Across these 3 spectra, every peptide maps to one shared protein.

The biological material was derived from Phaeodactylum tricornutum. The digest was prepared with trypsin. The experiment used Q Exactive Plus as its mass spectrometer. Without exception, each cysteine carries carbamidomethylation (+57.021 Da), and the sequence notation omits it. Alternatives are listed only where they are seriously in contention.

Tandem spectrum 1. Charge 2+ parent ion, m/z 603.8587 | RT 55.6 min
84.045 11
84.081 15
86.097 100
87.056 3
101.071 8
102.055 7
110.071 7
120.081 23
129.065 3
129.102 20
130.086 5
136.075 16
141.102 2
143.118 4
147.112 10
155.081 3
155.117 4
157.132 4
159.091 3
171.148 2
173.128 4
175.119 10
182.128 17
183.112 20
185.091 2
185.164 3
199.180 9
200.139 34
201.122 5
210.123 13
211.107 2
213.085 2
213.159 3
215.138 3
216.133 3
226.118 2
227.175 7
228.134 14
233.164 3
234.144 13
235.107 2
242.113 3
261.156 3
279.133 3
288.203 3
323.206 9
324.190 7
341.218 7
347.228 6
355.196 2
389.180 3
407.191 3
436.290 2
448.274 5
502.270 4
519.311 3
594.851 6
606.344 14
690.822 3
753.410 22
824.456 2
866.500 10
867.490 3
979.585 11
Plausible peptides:
#1 QVLLFSATLSK	almost certain
Assignments:
imm. Q-NH3: 84.045
imm. K-NH3: 84.081
imm. L/I: 86.097
a1: 101.071
imm. F: 120.081
y1-H2O: 129.102
y1-NH3: 130.086
y1: 147.112
LS-CO internal: 173.128
LS-H2O internal: 183.112
VL-CO internal: 185.164
LL-CO internal: 199.180
a2: 200.139
LS internal: 201.122
b2-H2O: 210.123
b2-NH3: 211.107
VL internal: 213.159
TL internal: 215.138
y2-H2O: 216.133
LL internal: 227.175
b2: 228.134
y2: 234.144
FS internal: 235.107
b3-H2O: 323.206
b3-NH3: 324.190
b3: 341.218
y3: 347.228
FSAT internal: 407.191
b4-H2O: 436.290
y4: 448.274
y5: 519.311
parent-H2O²⁺: 594.851
y6: 606.344
y7: 753.410
y8: 866.500
y9: 979.585

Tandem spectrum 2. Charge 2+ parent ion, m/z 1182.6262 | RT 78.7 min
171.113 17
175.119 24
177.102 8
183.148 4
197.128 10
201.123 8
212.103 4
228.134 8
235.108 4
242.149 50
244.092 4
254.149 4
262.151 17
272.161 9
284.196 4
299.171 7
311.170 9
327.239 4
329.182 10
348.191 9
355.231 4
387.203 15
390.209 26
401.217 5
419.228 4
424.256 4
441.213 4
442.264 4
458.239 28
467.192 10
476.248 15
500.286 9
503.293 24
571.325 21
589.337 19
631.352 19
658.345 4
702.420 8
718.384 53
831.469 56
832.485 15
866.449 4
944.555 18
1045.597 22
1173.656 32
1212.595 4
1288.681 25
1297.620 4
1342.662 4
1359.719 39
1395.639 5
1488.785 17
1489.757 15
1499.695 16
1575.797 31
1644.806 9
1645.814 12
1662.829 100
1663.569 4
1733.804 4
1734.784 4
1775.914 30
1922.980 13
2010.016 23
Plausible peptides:
#1 GIAISFISSEADQTILSQIQSR	almost certain
Assignments:
b2: 171.113
y1: 175.119
IS internal: 201.123
SF internal: 235.108
b3: 242.149
DQ internal: 244.092
AIS-H2O internal: 254.149
y2: 262.151
AIS internal: 272.161
LSQ-H2O internal: 311.170
a4: 327.239
LSQ internal: 329.182
ISF internal: 348.191
b4: 355.231
y3: 390.209
AISF internal: 419.228
b5-H2O: 424.256
b5: 442.264
y4: 503.293
b6-H2O: 571.325
b6: 589.337
y5: 631.352
b7: 702.420
y6: 718.384
y7: 831.469
y8: 944.555
y9: 1045.597
y10: 1173.656
y11: 1288.681
y12: 1359.719
y14: 1575.797
y15-H2O: 1644.806
y15-NH3: 1645.814
y15: 1662.829
y16: 1775.914
y17: 1922.980
y18: 2010.016

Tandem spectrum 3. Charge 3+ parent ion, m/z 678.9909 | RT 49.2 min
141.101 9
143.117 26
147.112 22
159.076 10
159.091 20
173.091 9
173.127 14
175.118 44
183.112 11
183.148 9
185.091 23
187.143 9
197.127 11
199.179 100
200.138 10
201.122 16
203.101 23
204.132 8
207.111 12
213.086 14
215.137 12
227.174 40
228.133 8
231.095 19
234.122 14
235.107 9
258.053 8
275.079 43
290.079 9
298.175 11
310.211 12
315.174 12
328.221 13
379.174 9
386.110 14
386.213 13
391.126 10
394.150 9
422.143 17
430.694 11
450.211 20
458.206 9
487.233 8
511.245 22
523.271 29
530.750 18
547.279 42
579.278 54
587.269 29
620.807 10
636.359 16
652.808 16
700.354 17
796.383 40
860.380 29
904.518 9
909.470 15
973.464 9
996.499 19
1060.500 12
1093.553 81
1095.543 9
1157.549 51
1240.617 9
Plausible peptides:
#1 LLTECNFPSICIHAGM(ox)R	almost certain
Assignments:
y1: 175.118
a2: 199.179
b2: 227.174
PSI internal: 298.175
b3-H2O: 310.211
y3-CH4SO: 315.174
b3: 328.221
y3: 379.174
y4-CH4SO: 386.213
TEC internal: 391.126
y7²⁺: 430.694
y4: 450.211
PSIC internal: 458.206
y8²⁺: 487.233
y5-CH4SO: 523.271
y9²⁺: 530.750
y10-CH4SO²⁺: 547.279
y10²⁺: 579.278
y5: 587.269
y11²⁺: 652.808
y6: 700.354
y7-CH4SO: 796.383
y7: 860.380
y8-CH4SO: 909.470
y8: 973.464
y9-CH4SO: 996.499
y9: 1060.500
y10-CH4SO: 1093.553
y10: 1157.549
y11-CH4SO: 1240.617

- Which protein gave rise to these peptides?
  RNA helicase (helicase_5, B7GEM2).

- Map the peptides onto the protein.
  QVLLFSATLSK (225-235), LLTECNFPSICIHAGMR (308-324), GIAISFISSEADQTILSQIQSR (387-408).

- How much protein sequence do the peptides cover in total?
  50 of the 428 residues, or 12%.